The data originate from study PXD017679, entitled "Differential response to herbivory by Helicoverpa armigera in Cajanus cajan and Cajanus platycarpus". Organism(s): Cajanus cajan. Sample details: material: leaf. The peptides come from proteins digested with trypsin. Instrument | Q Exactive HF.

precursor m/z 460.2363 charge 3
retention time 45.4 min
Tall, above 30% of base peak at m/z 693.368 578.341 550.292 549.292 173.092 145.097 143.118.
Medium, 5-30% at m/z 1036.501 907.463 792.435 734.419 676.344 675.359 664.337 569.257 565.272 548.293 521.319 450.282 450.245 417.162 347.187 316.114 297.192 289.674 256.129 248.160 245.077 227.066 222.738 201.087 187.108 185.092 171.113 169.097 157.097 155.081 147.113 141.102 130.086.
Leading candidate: GLTAEDVN(deam)GAFRK, 99%
Modifications: deamidation on N8
Theoretical neutral mass: 1377.6888 Da
Precursor error: -1.3 ppm
Intensity explained: 64%
Backbone bonds with an ion: 9 of 12
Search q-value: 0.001
Protein match: Glyceraldehyde-3-phosphate dehydrogenase (KK1_019487, A0A151TCW6)
Protein positions: 333-345
Taxon: Cajanus cajan
Order taken from the database: G1-L2, T3-A4, F11-R12
Assignments: 147.113 [y1]; 450.282 [y3]; 521.319 [y4]; 578.341 [y5]; 289.674 [y5²⁺]; 693.368 [y6]; 347.187 [y6²⁺]; 792.435 [y7]; 907.463 [y8]; 1036.501 [y9]; 171.113 [b2]; 130.086 [y1-NH3]; 676.344 [y6-NH3]; 569.257 [b6-H2O]; 143.118 [a2]; 145.097 [TA-CO internal]; 155.081 [TA-H2O internal]; 173.092 [TA internal]; 201.087 [AE internal]; 227.066 [ED-H2O internal]; 245.077 [ED internal]; 316.114 [AED internal]; 417.162 [TAED internal]